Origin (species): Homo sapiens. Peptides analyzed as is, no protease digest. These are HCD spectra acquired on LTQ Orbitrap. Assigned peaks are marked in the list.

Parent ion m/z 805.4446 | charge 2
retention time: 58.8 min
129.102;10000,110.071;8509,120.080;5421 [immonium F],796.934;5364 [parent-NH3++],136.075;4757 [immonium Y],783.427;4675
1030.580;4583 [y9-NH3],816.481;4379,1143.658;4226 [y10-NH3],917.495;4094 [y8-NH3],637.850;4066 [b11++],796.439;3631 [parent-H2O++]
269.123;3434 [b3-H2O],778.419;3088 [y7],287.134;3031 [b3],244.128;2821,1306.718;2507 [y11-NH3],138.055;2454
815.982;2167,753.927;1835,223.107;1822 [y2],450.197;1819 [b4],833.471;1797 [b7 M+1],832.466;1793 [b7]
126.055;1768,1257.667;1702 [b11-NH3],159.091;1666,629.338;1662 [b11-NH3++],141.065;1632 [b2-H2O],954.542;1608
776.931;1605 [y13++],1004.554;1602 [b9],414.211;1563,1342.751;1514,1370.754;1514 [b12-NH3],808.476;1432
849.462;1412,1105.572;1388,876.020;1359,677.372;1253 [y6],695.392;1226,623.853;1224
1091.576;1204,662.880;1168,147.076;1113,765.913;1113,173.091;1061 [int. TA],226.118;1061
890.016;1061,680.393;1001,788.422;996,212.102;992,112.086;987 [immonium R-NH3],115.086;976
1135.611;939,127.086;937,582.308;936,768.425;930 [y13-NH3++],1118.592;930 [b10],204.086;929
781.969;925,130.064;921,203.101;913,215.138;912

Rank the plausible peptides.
{"GTQYLLRTANRLFG": "99%"}

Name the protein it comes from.
Serpin B8 (SERPINB8, P50452), residues 81 to 94; number of other genes with the same peptide: 1.

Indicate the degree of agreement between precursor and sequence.
Calculated m/z 805.4441 implies an error of +0.6 ppm.

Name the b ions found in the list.
b3, b4, b7, b9, b10 and b11.

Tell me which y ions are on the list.
y2, y6, y7 and y13.